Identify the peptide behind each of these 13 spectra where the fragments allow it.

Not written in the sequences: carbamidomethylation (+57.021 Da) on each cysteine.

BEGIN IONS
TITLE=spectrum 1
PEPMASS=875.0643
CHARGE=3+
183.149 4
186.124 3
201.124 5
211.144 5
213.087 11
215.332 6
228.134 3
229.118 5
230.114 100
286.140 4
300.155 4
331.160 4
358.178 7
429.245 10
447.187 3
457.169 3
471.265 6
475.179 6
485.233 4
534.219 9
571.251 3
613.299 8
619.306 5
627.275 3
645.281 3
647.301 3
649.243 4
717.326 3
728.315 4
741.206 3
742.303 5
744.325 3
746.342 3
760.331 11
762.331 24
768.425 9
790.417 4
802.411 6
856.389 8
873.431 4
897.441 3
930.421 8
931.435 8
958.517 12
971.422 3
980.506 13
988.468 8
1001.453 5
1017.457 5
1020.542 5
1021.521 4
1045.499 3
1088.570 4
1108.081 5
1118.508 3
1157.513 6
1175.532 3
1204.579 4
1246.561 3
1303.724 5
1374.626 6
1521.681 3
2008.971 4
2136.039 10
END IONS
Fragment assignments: no assignments
Match: no reliable match
Observed mass: 2622.171 Da

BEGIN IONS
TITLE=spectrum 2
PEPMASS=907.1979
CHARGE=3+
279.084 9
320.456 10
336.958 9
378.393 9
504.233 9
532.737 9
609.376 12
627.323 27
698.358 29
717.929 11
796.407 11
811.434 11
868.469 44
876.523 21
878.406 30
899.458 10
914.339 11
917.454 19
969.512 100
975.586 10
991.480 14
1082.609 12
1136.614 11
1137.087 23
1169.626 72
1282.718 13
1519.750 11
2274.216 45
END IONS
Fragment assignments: no assignments
Match: none found
Observed mass: 2718.572 Da

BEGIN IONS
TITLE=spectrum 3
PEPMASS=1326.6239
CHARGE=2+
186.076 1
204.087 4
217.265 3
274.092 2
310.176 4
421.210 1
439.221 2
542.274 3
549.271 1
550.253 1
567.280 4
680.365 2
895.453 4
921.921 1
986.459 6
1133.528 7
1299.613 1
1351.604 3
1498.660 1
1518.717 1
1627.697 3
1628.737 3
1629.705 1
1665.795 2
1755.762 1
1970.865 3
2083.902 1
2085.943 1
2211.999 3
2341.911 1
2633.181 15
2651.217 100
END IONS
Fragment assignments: y2 (310.18), y3 (439.22), y4 (567.28), y5 (680.37), y3-H2O (421.21), y4-H2O (549.27), y4-NH3 (550.25)
Match: QQDM[Oxidation]SLLCQLWSLHESIQEYK - 60%; something unlisted - 40%
Observed mass: 2651.233 Da

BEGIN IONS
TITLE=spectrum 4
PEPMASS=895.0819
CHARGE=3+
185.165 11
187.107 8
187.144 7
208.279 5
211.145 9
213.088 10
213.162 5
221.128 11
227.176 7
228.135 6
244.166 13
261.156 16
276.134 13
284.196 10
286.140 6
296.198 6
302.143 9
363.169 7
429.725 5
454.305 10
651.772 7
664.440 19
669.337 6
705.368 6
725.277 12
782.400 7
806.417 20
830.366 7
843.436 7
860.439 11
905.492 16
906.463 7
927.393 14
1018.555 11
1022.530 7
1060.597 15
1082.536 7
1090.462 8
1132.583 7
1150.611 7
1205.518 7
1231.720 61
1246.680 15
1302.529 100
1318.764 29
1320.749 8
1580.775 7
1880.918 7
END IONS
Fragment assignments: y8 (927.39), y9 (1090.46), y11 (1302.53), y11(2+) (651.77), b3 (363.17), b8 (860.44), b8-NH3 (843.44), a2 (221.13), LGL internal (284.20), GLD internal (286.14)
Match: TFNLGLDVVFQFPDYGFCESAEK - 60%; something unlisted - 40%
Observed mass: 2682.224 Da

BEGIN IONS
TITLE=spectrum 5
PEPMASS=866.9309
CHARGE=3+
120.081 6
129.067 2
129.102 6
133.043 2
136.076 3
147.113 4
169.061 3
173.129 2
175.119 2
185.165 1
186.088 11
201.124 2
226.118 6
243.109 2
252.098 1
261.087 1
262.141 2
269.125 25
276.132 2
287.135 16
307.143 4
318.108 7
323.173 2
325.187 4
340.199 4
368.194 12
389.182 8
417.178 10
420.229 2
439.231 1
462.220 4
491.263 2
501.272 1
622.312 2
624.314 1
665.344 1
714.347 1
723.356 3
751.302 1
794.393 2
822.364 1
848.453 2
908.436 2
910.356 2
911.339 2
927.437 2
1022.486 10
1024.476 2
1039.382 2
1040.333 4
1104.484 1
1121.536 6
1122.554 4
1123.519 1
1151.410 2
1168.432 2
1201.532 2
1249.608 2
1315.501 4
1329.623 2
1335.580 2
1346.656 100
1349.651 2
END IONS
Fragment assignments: no assignments
Match: unidentified
Observed mass: 2597.771 Da

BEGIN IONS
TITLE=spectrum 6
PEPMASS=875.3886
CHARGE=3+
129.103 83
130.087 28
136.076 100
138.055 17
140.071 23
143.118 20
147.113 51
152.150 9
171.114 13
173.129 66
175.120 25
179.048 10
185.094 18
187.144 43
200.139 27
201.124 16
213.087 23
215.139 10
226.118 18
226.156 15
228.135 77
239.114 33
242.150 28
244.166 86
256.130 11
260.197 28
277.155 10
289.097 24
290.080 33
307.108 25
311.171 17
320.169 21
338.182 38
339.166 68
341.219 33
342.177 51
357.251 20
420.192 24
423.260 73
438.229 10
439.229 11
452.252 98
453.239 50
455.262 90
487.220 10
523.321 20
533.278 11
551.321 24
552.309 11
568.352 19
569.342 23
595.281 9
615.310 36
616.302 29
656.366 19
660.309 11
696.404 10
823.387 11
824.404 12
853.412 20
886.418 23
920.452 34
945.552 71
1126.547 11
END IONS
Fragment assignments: no assignments
Match: no reliable match
Observed mass: 2623.144 Da

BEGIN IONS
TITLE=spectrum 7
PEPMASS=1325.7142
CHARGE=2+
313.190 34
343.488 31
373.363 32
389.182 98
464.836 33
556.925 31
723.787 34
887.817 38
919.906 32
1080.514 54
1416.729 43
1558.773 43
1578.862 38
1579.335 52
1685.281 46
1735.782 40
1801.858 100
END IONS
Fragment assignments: y15 (1578.86), b3 (389.18), b14 (1416.73)
Match: M[Oxidation]LQLGAVLTEGGMVQGKSRSVGLFR - 60%; something unlisted - 40%
Observed mass: 2649.414 Da

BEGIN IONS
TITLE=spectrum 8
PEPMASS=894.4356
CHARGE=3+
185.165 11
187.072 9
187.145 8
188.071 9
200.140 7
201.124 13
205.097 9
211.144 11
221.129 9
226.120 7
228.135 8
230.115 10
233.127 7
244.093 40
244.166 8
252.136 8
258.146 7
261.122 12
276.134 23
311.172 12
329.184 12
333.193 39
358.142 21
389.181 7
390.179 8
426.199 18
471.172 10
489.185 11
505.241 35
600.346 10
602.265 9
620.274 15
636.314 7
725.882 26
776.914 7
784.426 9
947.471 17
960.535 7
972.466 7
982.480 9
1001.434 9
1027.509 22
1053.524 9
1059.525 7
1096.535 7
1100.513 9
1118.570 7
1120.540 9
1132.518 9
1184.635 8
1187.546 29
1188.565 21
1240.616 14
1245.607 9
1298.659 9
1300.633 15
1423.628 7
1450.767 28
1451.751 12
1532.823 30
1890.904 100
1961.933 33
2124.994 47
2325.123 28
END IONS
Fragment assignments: no assignments
Match: unidentified
Observed mass: 2680.285 Da

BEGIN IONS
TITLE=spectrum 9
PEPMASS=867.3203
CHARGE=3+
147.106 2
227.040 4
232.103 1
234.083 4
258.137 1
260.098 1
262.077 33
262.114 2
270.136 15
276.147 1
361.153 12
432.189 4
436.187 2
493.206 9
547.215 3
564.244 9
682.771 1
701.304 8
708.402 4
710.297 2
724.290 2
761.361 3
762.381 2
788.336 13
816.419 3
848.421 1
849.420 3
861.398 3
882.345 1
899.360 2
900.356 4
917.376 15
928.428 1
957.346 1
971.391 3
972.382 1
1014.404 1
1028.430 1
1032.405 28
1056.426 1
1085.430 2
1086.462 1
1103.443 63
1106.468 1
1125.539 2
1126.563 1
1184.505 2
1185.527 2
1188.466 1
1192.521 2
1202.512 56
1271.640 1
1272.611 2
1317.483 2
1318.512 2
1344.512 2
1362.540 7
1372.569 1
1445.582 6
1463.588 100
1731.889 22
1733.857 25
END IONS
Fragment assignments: no assignments
Match: unknown
Observed mass: 2598.939 Da

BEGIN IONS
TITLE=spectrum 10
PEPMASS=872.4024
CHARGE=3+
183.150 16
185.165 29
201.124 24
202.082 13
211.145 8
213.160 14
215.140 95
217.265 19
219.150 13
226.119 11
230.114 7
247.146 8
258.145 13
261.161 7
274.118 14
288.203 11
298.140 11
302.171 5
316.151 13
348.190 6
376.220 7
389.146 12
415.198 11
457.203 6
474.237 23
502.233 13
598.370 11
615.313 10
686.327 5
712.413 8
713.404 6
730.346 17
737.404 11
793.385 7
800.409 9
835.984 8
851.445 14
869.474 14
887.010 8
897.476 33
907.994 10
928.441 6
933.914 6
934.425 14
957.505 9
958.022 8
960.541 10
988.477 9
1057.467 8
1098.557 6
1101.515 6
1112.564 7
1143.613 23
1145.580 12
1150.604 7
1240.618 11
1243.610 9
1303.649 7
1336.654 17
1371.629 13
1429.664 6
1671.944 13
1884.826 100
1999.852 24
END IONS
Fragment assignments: no assignments
Match: none found
Observed mass: 2614.185 Da

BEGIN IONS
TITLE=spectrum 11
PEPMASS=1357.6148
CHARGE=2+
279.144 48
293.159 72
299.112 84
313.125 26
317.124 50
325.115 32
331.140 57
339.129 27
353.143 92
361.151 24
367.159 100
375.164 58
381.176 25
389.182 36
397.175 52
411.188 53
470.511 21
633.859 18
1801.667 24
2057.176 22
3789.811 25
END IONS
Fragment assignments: no assignments
Match: not identified
Observed mass: 2713.215 Da

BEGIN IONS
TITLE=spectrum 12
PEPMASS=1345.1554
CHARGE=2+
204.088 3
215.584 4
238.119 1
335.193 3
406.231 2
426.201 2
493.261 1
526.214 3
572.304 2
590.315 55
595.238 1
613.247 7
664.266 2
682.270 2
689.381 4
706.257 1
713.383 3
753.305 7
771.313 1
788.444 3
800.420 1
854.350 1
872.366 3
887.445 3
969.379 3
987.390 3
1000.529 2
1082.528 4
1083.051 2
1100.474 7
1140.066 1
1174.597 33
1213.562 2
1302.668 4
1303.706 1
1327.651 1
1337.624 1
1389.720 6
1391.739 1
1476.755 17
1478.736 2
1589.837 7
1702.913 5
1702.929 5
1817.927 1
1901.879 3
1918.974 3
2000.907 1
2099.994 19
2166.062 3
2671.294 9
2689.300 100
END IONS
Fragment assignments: y3 (335.19), y4 (406.23), y5 (493.26), y6 (590.32), y7 (689.38), y8 (788.44), y12 (1174.60), y14 (1389.72), y15 (1476.76), y16 (1589.84), y17 (1702.93), y18 (1817.93), y19 (1918.97), y23(2+) (1140.07), b5 (526.21), b6 (613.25), b8 (771.31), b9 (872.37), b10 (987.39), b11 (1100.47), b12 (1213.56), b19 (1901.88), b20 (2000.91), b21 (2099.99), y6-H2O (572.30), b6-H2O (595.24), b7-H2O (682.27), b8-H2O (753.31), b9-H2O (854.35), b10-H2O (969.38), precursor (2689.30)
Match: [Gln->pyro-Glu]-QAVEDSSATDLLSSKPSSDVVPSASTK - 99%
Molecular formula: C112H185N29O47 | Protein: Calpastatin (cast, A0A8M3ALB2) | Taxon: Danio rerio | Observed mass: 2688.296 Da

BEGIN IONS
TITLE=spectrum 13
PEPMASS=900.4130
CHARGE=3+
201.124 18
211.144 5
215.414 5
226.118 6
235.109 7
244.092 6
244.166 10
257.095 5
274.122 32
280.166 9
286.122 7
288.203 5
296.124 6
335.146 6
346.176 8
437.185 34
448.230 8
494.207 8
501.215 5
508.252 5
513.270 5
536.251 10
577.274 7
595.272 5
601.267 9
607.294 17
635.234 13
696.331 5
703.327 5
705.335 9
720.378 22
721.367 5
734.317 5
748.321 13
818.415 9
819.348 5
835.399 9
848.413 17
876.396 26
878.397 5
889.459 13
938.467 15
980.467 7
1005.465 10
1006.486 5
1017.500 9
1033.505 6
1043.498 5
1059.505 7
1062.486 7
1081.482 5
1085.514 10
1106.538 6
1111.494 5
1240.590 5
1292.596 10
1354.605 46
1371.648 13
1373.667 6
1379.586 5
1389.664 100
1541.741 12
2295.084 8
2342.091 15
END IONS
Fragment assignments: y2 (335.15), y3 (448.23), y4 (577.27), y5 (705.34), y6 (818.42), y7 (889.46), y8 (1017.50), y11 (1292.60), y12 (1389.66), y12-H2O (1371.65)
Match: YM[Oxidation]AETCQPLSLPGSMQALQELCR - 90%
Molecular formula: C112H183N31O38S4 | Protein: Troponin I type 2a (Skeletal, fast), tandem duplicate 1 isoform X1 (tnni2a.1, A0AC58IV62) | Taxon: Danio rerio | Observed mass: 2698.217 Da

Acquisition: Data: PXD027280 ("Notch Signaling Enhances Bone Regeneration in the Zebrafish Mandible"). Organism of origin: Danio rerio. The study asks how Notch signaling affects bone regeneration after mandibular injury in zebrafish, using pharmacological Notch inhibition and conditional transgenic Notch stimulation. Proteomics of the regenerating mandible tissue was used to examine how Notch shapes the metabolic landscape of the callus. Proteins were digested with trypsin. The data come from Q Exactive HF. Peaks come from MaxQuant's processed lists, in which most multiply charged fragments are given as 1+.